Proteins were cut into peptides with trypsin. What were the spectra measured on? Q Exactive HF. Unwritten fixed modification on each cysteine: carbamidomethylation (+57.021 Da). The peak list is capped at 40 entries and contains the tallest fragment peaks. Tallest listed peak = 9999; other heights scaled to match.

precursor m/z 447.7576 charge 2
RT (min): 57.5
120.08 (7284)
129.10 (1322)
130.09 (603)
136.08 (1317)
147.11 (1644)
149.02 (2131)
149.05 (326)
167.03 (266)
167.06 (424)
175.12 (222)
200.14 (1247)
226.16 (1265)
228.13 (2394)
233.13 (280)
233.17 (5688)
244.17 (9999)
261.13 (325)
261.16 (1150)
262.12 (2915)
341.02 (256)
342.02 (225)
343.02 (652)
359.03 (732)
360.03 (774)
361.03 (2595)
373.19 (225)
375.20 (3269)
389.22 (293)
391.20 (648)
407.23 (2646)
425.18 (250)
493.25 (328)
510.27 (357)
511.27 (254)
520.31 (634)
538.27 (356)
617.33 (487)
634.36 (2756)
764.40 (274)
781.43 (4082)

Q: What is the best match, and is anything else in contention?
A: IFNIYPK 99%

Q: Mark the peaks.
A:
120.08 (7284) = imm F
129.10 (1322) = y_1-H2O
130.09 (603) = y_1-NH3
136.08 (1317) = imm Y
147.11 (1644) = y_1
149.02 (2131) = none
149.05 (326) = none
167.03 (266) = none
167.06 (424) = none
175.12 (222) = none
200.14 (1247) = internal NI-CO
226.16 (1265) = y_2-H2O
228.13 (2394) = internal NI
233.13 (280) = none
233.17 (5688) = a_2
244.17 (9999) = y_2
261.13 (325) = none
261.16 (1150) = b_2
262.12 (2915) = internal FN
341.02 (256) = none
342.02 (225) = none
343.02 (652) = none
359.03 (732) = none
360.03 (774) = none
361.03 (2595) = none
373.19 (225) = none
375.20 (3269) = b_3
389.22 (293) = y_3-H2O
391.20 (648) = internal NIY
407.23 (2646) = y_3
425.18 (250) = none
493.25 (328) = none
510.27 (357) = none
511.27 (254) = none
520.31 (634) = y_4
538.27 (356) = internal FNIY
617.33 (487) = y_5-NH3
634.36 (2756) = y_5
764.40 (274) = y_6-NH3
781.43 (4082) = y_6

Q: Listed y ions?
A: y1, y2, y3, y4, y5 and y6.